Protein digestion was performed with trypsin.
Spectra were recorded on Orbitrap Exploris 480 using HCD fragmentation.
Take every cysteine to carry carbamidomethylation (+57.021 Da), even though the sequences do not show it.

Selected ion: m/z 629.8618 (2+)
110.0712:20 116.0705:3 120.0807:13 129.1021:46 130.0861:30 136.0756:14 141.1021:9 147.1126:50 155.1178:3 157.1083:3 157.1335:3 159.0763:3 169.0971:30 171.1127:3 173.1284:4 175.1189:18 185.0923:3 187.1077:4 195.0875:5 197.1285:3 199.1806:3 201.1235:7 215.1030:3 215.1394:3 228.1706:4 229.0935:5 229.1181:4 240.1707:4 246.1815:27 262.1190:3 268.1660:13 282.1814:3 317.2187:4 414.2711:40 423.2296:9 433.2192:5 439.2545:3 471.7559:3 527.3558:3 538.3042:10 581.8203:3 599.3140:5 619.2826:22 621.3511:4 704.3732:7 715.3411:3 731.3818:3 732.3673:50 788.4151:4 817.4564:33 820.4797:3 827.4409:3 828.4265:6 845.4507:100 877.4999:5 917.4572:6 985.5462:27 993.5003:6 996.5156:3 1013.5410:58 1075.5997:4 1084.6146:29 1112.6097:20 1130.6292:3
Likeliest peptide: RFEGEILPAVK
Reliability: 99%
PTMs: none | Calculated monoisotopic mass: 1257.7081 Da | Mass error: +0.7 ppm | Bond coverage: 7 of 10 | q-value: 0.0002 | Order not shown by the fragments: R1-E3, G4-E5
Peaks accounted for: 845.45 (b7) | 1013.54 (b9) | 147.11 (y1) | 732.37 (b6) | 129.10 (y1-H2O) | 414.27 (y4) | 817.46 (a7) | 169.10 (internal-PA) | 130.09 (y1-NH3) | 1084.61 (a10) | 246.18 (y2) | 985.55 (a9) | 619.28 (b5) | 1112.61 (b10) | 268.17 (internal-PAV) | 120.08 (imm F) | 141.10 (internal-PA-CO) | 423.23 (b7²⁺) | 704.37 (a6) | 828.43 (b7-NH3) | 433.22 (b3) | 621.35 (p-NH3²⁺) | 317.22 (y3) | 228.17 (y2-H2O) | 996.52 (b9-NH3) | 827.44 (b7-H2O) | 715.34 (b6-NH3) | 471.76 (b8²⁺) | 282.18 (internal-LPA) | 527.36 (y5) | 171.11 (internal-AV)